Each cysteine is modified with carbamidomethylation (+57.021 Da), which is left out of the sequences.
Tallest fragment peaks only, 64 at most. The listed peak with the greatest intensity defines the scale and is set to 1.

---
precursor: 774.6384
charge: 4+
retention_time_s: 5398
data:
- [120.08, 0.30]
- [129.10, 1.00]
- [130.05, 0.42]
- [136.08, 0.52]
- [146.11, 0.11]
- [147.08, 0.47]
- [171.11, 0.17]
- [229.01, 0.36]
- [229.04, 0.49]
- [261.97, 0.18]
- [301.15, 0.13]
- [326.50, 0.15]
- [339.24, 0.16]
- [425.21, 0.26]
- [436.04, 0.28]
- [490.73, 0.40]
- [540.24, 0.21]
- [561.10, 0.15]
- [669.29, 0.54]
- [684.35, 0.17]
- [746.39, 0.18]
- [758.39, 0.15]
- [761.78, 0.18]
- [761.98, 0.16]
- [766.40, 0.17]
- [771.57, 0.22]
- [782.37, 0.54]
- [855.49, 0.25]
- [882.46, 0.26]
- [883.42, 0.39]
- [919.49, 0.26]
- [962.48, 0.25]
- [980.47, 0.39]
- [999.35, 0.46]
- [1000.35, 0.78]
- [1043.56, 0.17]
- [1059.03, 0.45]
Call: KSALTIQLIQNHFVDEYDPTIEDSYR - high, 90%
Mods: none
Elemental formula: C138H211N35O46
Error: -0.1 ppm
Bonds covered: 7 of 25
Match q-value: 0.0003
Precursor neutral mass: 3094.524 Da
Order not shown by the fragments: K1-E16, Y17-D18, S24-R26
Ion assignments: imm(F) 120.08, imm(Y) 136.08, y3 425.21, y8++ 490.73, y4 540.24, y5 669.29, y6 782.37, y7 883.42, b16++ 919.49, y8 980.47

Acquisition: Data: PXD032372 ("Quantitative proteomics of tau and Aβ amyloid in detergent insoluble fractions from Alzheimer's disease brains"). The sample was sourced from Homo sapiens. The sample: material: frontal cortex; clinical group: Alzheimer's disease. Proteins were proteolysed with Lys-N. Spectra were recorded on Orbitrap Eclipse using HCD fragmentation.